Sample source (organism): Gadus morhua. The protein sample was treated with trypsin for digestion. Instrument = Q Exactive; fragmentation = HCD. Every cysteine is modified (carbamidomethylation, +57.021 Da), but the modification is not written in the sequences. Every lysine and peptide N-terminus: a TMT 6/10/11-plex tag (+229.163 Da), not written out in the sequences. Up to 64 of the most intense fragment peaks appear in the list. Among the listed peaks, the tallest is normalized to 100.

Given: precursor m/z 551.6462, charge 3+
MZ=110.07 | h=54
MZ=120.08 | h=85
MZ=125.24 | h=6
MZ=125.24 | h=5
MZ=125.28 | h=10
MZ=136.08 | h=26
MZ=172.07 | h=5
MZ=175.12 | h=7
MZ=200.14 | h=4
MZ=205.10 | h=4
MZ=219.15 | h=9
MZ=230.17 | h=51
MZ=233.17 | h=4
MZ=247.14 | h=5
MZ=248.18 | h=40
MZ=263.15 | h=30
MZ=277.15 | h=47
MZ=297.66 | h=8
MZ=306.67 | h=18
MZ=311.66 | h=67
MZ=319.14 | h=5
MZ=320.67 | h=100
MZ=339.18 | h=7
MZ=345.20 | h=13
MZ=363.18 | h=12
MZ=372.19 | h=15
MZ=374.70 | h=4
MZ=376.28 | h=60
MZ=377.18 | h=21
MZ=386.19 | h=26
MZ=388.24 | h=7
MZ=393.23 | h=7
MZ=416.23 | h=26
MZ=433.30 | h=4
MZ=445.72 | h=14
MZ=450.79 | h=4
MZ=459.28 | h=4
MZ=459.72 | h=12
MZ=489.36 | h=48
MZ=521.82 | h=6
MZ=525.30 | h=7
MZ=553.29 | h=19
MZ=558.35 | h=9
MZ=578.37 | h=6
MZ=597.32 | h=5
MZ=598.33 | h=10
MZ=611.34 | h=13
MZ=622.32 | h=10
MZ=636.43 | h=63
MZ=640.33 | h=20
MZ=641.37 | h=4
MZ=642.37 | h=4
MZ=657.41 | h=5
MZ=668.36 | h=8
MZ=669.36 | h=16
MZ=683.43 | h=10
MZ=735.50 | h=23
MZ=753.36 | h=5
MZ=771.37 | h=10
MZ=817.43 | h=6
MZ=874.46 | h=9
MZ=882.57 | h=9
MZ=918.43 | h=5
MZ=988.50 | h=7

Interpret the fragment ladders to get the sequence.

The precursor, m/z 551.6462 with charge state 3+, has neutral mass 1651.917 Da.

y-ion ladder, read starting at the C-terminus, from H2O plus a proton (19.018):
y1 376.28: +357.26 = K(+229.16)
y2 489.36: +113.08 = L/I
y3 636.43: +147.07 = F
y4 735.50: +99.07 = V
y5 882.57: +147.07 = F
The gap from the last y ion to the whole peptide (MH+) is 770.35, which corresponds to a gap that this step does not resolve

Series: b; read from: N-terminus; start: a proton (1.007):
b1 345.20: +344.19 = D with the terminal +229.16
b2 416.23: +71.03 = A
b3 553.29: +137.06 = H
b4 640.33: +87.04 = S
b5 771.37: +131.04 = M
b6 918.43: +147.06 = F

Match = DAHSMFVFLK, mass (calc.) = 1651.916 Da. Telling L from I takes more than these masses.

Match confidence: very high
Ions assigned: b4++ (320.67); imm. F (120.08); b4-H2O++ (311.66); y3 (636.43); y1 (376.28); imm. H (110.07); whole tag (230.17); y2 (489.36); b3++ (277.15); b5++ (386.19); b2 (416.23); y4 (735.50); b5-H2O++ (377.18); b4 (640.33); b3 (553.29); b1 (345.20); b6++ (459.72); b4-H2O (622.32); b5 (771.37); FV-CO internal (219.15); y5 (882.57); a3 (525.30); a2 (388.24); b5-H2O (753.36); b6 (918.43); FV internal (247.14)